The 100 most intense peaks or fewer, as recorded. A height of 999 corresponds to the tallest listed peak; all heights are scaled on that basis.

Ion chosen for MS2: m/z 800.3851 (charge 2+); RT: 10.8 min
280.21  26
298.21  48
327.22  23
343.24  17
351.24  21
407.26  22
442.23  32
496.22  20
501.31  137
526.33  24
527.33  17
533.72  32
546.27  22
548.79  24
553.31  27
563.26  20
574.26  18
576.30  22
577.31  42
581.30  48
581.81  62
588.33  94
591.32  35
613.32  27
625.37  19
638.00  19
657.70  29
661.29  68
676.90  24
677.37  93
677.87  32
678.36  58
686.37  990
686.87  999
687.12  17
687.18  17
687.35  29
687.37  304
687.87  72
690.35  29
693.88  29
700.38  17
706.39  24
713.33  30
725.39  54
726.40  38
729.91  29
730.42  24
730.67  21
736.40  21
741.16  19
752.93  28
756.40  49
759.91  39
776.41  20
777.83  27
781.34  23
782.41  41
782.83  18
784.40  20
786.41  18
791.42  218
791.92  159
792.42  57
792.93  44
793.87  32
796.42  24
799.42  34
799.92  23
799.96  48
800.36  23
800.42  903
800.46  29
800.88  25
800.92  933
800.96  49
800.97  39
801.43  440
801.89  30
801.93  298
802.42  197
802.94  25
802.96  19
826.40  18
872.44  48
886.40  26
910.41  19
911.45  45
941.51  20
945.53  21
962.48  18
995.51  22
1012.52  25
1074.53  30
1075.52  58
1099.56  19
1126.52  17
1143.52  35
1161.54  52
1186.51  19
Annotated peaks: 501.31 y4 | 588.33 y5 +S | 725.39 y6 +H | 796.42 y7 +A | 911.45 y8 +D | 1074.53 y9 +Y | 1161.54 y10 +S | 686.37 y12(2+) +PI | 526.33 b5 | 1012.52 b9 | 1143.52 y10-H2O | 677.37 y12-H2O(2+) | 298.21 a3 | 661.29 a6 | 791.42 parent-H2O(2+)
Best hit: EVPISYDAHSPEQK
Probability correct: 99%
PTMs: none
Molecular formula: C70H106N18O25
Monoisotopic mass: 1598.7577 Da
Precursor error: -1.3 ppm
Matched intensity: 23%
Backbone bonds with an ion: 8 of 13
Protein match: SAGA complex/NuA4 acetyltransferase complex subunit TRA1 (TRA1, P38811)
Location: 61-74
Order not fixed by the main ion series: E1-V2, P3-I4, P11-K14

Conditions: The sample comes from Saccharomyces cerevisiae. Label-free proteomics of vacuoles isolated from wild-type and vps35Δ (retromer-deficient) Saccharomyces cerevisiae BY4741 cells harvested at stationary phase. The aim is to identify retromer cargoes that accumulate on vacuoles when retromer fails and that promote vacuolar membrane curvature linked to lipid droplet degradation. Vacuoles isolated from stationary-phase yeast cells; label-free LC-MS/MS acquired on Orbitrap Eclipse and timsTOF Pro for cross-validation. Conditions of this sample: strain: BY4741; material: isolated vacuoles; genotype: vps35 deletion; time: stationary phase. The enzyme used for digestion was trypsin. MS2 resolution: low (0.5 m/z tolerance).